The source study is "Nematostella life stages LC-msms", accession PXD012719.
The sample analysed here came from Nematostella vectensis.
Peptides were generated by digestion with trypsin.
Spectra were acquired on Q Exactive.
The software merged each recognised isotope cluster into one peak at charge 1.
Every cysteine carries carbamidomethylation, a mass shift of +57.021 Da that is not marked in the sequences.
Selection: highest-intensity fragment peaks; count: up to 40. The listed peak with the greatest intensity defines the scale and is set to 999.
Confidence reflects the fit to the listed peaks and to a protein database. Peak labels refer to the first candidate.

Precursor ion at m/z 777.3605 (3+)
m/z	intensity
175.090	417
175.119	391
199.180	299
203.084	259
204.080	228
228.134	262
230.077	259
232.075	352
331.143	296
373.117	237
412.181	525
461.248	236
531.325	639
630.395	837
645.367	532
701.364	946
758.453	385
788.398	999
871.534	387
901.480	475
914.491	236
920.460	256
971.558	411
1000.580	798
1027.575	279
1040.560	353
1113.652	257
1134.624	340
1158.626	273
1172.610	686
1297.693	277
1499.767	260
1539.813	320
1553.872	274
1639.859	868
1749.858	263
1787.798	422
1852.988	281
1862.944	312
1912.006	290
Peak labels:
701.364: y6
788.398: y7 +S
901.480: y8 +L
1787.798: y15
230.077: b3 +DGG
412.181: b5-H2O
228.134: int(GGI)
373.117: int(PCD)
Possible identities:
* DGGISIPCDYTSYLSPLCSPK (confidence 0.90)
Formula: C101H156N24O35S2; Theoretical neutral mass: 2329.0606 Da; Error: -0.4 ppm; Bonds covered: 5 of 20; From protein: Protein arginine N-methyltransferase (NEMVEDRAFT_v1g166119, A7S3Y9); Position in protein: 397-417; Neutral mass: 2329.060 Da